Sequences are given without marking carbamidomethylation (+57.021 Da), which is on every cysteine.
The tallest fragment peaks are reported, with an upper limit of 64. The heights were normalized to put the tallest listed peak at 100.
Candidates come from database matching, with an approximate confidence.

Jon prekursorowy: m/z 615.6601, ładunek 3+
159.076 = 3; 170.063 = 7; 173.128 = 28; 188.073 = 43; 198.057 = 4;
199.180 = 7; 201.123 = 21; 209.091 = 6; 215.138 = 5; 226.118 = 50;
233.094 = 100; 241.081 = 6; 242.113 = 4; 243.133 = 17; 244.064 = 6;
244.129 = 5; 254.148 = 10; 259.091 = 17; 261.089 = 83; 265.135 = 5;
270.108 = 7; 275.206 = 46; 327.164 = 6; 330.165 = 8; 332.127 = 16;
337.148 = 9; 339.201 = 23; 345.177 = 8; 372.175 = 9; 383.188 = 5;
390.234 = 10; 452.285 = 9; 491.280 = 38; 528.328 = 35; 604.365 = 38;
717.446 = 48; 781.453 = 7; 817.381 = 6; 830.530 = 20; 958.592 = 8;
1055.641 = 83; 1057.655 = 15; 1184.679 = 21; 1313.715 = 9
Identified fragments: 159.076 is internal AS, 173.128 is internal SL-CO, 201.123 is internal SL, 215.138 is internal IT, 226.118 is internal PQ, 233.094 is a2, 241.081 is internal EE-H2O, 243.133 is internal LE, 244.129 is internal DK, 259.091 is internal EE, 261.089 is b2, 275.206 is y2, 327.164 is internal TDK-H2O, 330.165 is internal SLE, 332.127 is b3, 339.201 is internal PQI, 345.177 is internal TDK, 372.175 is internal LEE, 390.234 is y3, 452.285 is internal PQIL, 491.280 is y4, 528.328 is y9(2+), 604.365 is y5, 717.446 is y6, 830.530 is y7, 958.592 is y8, 1055.641 is y9, 1184.679 is y10, 1313.715 is y11
Candidate: MEASLEEPQILITDKK [high, 99%]
Modifications: none; Monoisotopic mass: 1843.9601 Da; Bond coverage: 12 of 15; Neutral mass: 1843.958 Da

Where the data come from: Field populations of the nitrogen-fixing cyanobacterium Trichodesmium were sampled over a diel cycle in the subtropical Atlantic to follow day-night oscillations of the proteome. Colonies were collected in biological triplicate at several time points, and the study asks how photosynthesis and nitrogen fixation can occur together during the day. Recorded for this sample: organism: Trichodesmium; material: colonies of mixed morphology; setting: open ocean surface, subtropical Atlantic; extract: SDS protein extract, tryptic digest. Digestion was done with trypsin. MS used: Q Exactive HF.